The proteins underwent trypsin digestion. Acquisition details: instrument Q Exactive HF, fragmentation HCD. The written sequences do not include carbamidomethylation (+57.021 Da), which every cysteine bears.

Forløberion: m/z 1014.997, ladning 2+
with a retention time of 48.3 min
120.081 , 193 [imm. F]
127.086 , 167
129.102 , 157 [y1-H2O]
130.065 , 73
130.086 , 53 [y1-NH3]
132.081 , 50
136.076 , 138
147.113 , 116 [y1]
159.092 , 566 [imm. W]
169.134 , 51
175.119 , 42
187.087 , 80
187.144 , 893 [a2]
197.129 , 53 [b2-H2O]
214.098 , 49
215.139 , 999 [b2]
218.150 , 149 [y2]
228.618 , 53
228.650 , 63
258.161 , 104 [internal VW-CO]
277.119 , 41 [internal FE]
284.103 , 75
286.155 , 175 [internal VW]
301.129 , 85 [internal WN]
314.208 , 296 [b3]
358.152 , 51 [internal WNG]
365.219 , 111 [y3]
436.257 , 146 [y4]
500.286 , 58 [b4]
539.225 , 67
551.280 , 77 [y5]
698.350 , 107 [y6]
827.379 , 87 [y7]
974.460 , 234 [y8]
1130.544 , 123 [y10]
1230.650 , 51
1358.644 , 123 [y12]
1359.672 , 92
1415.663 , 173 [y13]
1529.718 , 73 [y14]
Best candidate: TIVWNGPMGVFEFDAFAK
Certainty: 99%
Could also be: -
PTMs: none | Theoretical neutral mass: 2027.9815 Da | Bond coverage: 14 of 17 | Order not shown by the fragments: T1-I2, P7-M8, G9-V10